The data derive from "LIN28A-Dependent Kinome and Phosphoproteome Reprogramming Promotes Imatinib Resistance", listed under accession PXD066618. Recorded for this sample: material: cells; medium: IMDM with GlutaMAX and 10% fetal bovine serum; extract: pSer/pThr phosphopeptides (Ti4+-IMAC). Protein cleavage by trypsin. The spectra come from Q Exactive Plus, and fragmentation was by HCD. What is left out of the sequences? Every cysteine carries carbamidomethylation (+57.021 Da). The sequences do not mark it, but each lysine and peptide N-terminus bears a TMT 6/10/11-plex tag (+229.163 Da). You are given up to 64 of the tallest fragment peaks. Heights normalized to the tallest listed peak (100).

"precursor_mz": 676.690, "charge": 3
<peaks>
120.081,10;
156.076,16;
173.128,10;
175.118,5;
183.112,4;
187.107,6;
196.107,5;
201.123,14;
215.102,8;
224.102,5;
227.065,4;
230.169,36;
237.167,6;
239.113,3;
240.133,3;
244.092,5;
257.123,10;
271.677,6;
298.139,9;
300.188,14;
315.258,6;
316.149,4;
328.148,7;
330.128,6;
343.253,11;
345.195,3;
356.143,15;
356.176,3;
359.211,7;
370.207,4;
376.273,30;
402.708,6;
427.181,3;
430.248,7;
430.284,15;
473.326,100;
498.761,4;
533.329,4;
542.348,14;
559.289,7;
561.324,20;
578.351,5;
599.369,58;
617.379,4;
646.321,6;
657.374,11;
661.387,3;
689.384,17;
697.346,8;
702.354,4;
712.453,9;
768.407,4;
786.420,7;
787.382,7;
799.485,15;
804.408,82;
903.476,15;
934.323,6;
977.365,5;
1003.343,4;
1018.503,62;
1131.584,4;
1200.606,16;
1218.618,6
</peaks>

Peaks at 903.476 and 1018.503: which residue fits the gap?
A gap of 115.027 fits aspartate (D), residue mass 115.027.

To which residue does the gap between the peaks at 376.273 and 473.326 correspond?
The spacing comes out at 97.053. That corresponds to proline (P), residue mass 97.053.

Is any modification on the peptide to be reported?
Affirmative: phosphorylation on S12.

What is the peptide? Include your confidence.
ISMQDVDLSLGS[+79.9663]PK
Confidence: confident

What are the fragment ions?
473.326 → y2
804.408 → b5
1018.503 → b7
599.369 → y4-H3PO4
230.169 → tag ion
376.273 → y1
561.324 → b3
689.384 → b4
1200.606 → b9-H2O
430.284 → b2
799.485 → y6-H3PO4
903.476 → b6
201.123 → internal LS
542.348 → y3-H3PO4
300.188 → y4-H3PO4²⁺
343.253 → b1
173.128 → internal LS-CO
712.453 → y5-H3PO4
298.139 → internal DLS-H2O
215.102 → internal DV
697.346 → y4
787.382 → b5-NH3
271.677 → y3-H3PO4²⁺
187.107 → internal DV-CO
315.258 → a1
330.128 → internal DVD
237.167 → y2²⁺
1218.618 → b9
244.092 → internal QD
183.112 → internal LS-H2O
316.149 → internal DLS
1131.584 → b8
533.329 → a3
661.387 → a4

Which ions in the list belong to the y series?
y1, y2 and y4.

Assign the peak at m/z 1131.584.
m/z 1131.584 represents b8, namely the first 8 residues (ISMQDVDL), charge 1+.

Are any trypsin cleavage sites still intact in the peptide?
Zero missed sites.